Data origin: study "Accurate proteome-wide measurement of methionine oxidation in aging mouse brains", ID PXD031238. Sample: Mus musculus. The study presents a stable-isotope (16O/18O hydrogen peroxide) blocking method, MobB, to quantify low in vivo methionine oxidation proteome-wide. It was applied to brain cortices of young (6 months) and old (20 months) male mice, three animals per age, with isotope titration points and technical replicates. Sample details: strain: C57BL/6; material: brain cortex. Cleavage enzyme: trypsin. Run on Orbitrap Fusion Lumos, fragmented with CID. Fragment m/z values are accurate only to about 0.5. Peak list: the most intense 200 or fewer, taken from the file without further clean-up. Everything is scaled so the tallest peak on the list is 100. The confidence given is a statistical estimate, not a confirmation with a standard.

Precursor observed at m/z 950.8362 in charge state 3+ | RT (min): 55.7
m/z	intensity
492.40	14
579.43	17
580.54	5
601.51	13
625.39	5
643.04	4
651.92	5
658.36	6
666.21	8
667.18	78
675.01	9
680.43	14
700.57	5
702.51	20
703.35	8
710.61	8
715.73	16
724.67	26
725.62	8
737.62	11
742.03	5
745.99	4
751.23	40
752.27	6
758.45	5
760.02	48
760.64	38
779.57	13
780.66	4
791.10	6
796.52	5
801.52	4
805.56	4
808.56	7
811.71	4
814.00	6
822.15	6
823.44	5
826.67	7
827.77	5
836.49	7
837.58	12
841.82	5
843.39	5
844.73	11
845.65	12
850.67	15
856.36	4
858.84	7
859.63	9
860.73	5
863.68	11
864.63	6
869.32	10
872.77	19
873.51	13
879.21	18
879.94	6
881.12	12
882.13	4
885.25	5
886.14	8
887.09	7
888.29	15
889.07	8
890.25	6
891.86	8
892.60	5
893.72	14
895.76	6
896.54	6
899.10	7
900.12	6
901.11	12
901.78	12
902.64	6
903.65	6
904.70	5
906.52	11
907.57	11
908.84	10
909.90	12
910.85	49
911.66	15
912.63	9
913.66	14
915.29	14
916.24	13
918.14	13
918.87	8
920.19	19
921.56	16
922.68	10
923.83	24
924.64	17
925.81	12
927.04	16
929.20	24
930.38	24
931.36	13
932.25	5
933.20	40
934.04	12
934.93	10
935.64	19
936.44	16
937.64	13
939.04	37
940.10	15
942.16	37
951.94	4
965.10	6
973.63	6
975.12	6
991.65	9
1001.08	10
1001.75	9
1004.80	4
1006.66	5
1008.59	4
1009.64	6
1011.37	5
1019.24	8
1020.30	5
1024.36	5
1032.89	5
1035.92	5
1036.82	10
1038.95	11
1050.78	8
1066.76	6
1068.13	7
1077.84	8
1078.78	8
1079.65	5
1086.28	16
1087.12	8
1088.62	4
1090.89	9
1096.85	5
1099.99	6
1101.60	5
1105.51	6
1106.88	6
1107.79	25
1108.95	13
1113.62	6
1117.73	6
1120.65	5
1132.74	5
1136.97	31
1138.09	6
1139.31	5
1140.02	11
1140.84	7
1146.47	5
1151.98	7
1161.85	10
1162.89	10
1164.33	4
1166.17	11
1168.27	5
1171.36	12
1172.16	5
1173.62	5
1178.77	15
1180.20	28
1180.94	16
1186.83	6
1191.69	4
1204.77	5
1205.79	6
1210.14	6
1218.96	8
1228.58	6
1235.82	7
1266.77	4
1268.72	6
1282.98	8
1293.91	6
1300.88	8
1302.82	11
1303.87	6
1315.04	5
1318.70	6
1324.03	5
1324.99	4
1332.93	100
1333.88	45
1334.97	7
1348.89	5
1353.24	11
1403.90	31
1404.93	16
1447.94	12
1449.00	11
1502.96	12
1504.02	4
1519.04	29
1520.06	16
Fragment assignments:
492.40  y4
579.43  y5 +S
680.43  y6 +T
779.57  y7 +V
850.67  y8 +A
1050.78  y10 +VT
1107.79  y11 +G
1332.93  y14 +PGA
667.18  y14++
1403.90  y15 +A
1502.96  y16 +V
915.29  y20++
837.58  b9
1348.89  b16
675.01  b16++
1447.94  b17 +V
724.67  b17++
1519.04  b18 +A
760.02  b18++
872.77  b21++ +PGA
901.11  b22++ +G
1086.28  b26++
1136.97  b27++ +T
1180.20  b28++ +S
751.23  b18-H2O++
1178.77  y12 or b14
580.54  y5 iso1
1108.95  y11 iso1
1333.88  y14 iso1
1404.93  y15 iso1
1449.00  b17 iso1
1504.02  y16 iso1
1520.06  b18 iso1
Ranking:
1) SEPKPSGPGAGGGVGLVAPGAGVTAVTSPFTK, 90%
Chemical formula: C126H204N34O41; Calculated monoisotopic mass: 2849.4923 Da; Mass error: -1.9 ppm; Intensity explained: 33%; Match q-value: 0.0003; From protein: Tau-tubulin kinase 1 (Ttbk1, Q6PCN3); Residues: 887-918; Taxon: Mus musculus; Neutral mass: 2849.487 Da; Residues whose order the peaks leave open: S1-G9, A10-G12, G13-L16, P19-A21, V23-T24, P29-K32